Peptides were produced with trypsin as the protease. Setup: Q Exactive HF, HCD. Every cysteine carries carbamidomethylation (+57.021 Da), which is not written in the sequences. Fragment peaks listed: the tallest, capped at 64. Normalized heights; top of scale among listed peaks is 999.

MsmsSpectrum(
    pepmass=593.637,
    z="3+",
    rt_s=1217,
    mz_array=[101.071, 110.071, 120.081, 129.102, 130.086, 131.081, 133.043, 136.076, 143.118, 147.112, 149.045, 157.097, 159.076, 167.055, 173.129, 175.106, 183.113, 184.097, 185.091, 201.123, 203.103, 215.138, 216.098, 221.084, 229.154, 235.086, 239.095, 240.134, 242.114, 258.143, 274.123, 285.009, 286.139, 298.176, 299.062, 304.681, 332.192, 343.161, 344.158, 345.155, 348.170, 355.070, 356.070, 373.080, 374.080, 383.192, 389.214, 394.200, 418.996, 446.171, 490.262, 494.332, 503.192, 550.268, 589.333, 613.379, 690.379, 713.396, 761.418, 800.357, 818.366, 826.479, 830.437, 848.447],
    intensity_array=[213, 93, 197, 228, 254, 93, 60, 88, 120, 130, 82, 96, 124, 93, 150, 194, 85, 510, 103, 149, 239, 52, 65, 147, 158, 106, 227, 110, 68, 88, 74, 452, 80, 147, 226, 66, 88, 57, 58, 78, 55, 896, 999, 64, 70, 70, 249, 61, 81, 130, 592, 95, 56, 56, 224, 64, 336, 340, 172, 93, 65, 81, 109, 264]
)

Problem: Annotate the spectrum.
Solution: 101.07 (Imm-Q), 129.10 (y(1)-18), 130.09 (y(1)-17), 133.04 (Imm-C(cam)), 147.11 (y(1)), 175.11 (a(2)), 185.09 (b(2)-18), 203.10 (b(2)), 216.10 (int TGG), 258.14 (y(2)-17), 298.18 (b(3)-18), 332.19 (y(3)), 343.16 (int GK(succ)G), 344.16 (int TGGQ), 389.21 (y(4)), 446.17 (int CGK(succ)), 490.26 (y(5)), 503.19 (int CGK(succ)G), 589.33 (y(6)), 690.38 (y(7)), 761.42 (y(8)), 800.36 (b(7)-18), 818.37 (b(7)), 830.44 (y(9)-18), 848.45 (y(9))

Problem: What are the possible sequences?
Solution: TTICGK(succ)GLSATVTGGQK, probability 99%

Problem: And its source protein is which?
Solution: Myelin proteolipid protein (Plp1, P60202), residues 106 to 122.

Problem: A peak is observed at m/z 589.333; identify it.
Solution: m/z 589.333 corresponds to y(6), i.e. the last 6 residues (VTGGQK), charge 1+.

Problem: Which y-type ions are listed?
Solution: y1, y3, y4, y5, y6, y7, y8 and y9.